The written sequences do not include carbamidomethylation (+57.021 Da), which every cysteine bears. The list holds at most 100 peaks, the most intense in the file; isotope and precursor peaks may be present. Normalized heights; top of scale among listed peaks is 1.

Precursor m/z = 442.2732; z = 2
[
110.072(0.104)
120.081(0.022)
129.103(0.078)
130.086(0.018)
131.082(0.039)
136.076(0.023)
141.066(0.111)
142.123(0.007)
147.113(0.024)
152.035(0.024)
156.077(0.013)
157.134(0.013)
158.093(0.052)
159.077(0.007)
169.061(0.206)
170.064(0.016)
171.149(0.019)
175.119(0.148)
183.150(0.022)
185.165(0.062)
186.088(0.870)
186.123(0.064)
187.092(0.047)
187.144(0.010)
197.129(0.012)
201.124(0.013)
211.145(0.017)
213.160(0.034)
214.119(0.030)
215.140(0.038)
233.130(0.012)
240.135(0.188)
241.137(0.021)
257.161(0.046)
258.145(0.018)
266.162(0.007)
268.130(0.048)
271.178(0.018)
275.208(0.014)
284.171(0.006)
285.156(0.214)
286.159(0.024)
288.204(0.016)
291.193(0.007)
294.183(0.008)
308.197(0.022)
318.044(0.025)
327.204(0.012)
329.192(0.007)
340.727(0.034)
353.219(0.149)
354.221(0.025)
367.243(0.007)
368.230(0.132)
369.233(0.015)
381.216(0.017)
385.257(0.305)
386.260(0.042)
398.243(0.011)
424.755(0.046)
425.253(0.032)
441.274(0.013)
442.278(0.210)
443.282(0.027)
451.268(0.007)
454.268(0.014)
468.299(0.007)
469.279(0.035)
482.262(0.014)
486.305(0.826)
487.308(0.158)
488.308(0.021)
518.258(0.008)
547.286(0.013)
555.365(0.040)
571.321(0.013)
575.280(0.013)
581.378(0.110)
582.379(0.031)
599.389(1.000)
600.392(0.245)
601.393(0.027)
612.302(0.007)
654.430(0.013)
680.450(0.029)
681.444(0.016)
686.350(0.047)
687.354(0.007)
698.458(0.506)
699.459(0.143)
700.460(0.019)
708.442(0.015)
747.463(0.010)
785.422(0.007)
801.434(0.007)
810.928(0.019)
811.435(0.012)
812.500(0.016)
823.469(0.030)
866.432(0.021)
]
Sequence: ANVLTPIR (99%)
Modified residues: none | Error: +3.6 ppm | Intensity explained: 78% | Backbone bonds with an ion: 7 of 7 | From protein: Podocan (PODN, Q7Z5L7) | Taxon: Homo sapiens | Measured neutral mass: 882.532 Da | Residues the ladder does not order: none
Peak labels: 158.09 (a2+), 169.06 (b2-NH3+), 170.06 (b2-NH3+ isotope), 175.12 (y1+), 183.15 (internal PI-CO), 185.17 (internal VL-CO), 186.09 (b2+), 186.12 (internal NV-CO), 187.09 (b2+ isotope), 187.14 (internal LT-CO), 197.13 (internal LT-H2O), 211.15 (internal PI), 213.16 (internal VL), 214.12 (internal NV), 215.14 (internal LT), 257.16 (a3+), 268.13 (b3-NH3+), 271.18 (y2-NH3+), 285.16 (b3+), 286.16 (b3+ isotope), 288.20 (y2+), 291.19 (y5-H2O++), 327.20 (internal NVL), 340.73 (y6-H2O++), 367.24 (y3-H2O+), 368.23 (y3-NH3+), 369.23 (y3-NH3+ isotope), 381.22 (b4-NH3+), 385.26 (y3+), 386.26 (y3+ isotope), 398.24 (b4+), 468.30 (y4-H2O+), 469.28 (y4-NH3+), 482.26 (b5-NH3+), 486.31 (y4+), 487.31 (y4+ isotope), 488.31 (y4+ 2nd isotope), 581.38 (y5-H2O+), 582.38 (y5-H2O+ isotope), 599.39 (y5+), 600.39 (y5+ isotope), 601.39 (y5+ 2nd isotope), 680.45 (y6-H2O+), 698.46 (y6+), 699.46 (y6+ isotope), 700.46 (y6+ 2nd isotope), 812.50 (y7+)

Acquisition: Derived from Homo sapiens. Fragmentation type: HCD.